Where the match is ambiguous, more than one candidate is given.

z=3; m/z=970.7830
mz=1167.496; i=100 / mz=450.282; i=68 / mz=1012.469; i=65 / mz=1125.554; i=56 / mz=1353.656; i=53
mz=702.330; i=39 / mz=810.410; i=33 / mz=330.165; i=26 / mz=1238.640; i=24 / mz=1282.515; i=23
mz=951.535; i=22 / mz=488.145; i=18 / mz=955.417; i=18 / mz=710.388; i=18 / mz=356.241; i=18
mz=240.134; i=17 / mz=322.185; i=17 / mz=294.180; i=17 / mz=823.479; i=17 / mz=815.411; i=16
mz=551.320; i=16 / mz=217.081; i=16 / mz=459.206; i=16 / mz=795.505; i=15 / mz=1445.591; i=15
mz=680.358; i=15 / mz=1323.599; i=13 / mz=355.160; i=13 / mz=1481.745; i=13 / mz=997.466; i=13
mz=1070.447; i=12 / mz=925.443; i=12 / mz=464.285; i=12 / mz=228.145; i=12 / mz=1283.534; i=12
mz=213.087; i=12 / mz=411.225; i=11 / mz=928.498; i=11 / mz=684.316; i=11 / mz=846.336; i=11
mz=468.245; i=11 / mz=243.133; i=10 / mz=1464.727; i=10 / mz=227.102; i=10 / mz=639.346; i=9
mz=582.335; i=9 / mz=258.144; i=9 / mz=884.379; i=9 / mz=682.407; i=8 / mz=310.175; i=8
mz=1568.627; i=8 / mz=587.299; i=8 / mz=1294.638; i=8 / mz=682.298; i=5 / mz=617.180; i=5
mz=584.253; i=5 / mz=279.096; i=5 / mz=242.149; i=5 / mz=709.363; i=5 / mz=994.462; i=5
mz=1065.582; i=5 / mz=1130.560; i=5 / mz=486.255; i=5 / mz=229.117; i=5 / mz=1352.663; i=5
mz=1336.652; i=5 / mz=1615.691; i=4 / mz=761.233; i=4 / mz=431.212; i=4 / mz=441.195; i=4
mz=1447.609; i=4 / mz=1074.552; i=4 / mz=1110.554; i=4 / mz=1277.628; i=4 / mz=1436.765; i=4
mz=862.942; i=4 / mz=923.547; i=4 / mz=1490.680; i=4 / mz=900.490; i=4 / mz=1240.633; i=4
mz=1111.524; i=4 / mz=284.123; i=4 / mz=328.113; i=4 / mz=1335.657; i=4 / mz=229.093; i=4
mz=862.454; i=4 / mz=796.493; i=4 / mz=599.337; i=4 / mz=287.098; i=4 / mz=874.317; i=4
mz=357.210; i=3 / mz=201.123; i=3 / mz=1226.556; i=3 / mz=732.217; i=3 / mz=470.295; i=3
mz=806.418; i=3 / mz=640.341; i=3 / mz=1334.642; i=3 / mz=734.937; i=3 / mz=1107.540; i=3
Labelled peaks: y2 +FK 294.180, y4 +GL 464.285, y5 +S 551.320, y6 +E 680.358, y8 +C(+57.02)D 955.417, y9 +D 1070.447, y10 +P 1167.496, y10²⁺ 584.253, y11 +D 1282.515, y12 +Y 1445.591, y14 +GL 1615.691, b2 +RA 228.145, b3 +K 356.241, b5 +PE 582.335, b6 +G 639.346, b7 +A 710.388, b8 +L 823.479, b9 +Q 951.535, b10 +N 1065.582, b12 +ND 1294.638, b12-NH3 1277.628, b13-NH3 1334.642, int(SGL-H2O) 240.134, int(GAL) 242.149, int(SGL) 258.144, int(PEG) 284.123, int(NDG) 287.098, int(DPD) 328.113, int(PEGA) 355.160, int(PEGAL) 468.245, int(DPDC(+57.02)) 488.145, b13-NH3 isotope 1335.657, b13-NH3 2nd isotope 1336.652
Best hit: RAKPEGALQNNDGLYDPDC(+57.02)DESGLFK selected as M+1
Reliability: 90%
Mods: carbamidomethylation on C19
Molecular formula: C123H189N35O45S
Calculated mass: 2908.3298 Da
Intensity explained: 37%
Cleavages seen: 18 of 25
Species: Homo sapiens
Precursor neutral mass: 2909.327 Da (M+1 peak)

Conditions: Species: Homo sapiens. Recorded for this sample: material: colon mucosa biopsy; clinical group: rheumatoid arthritis, gastrointestinal healthy; method: label-free LC-MS/MS, Q Exactive Plus, positive DDA. The protein sample was treated with trypsin for digestion. Fragmentation mode: HCD.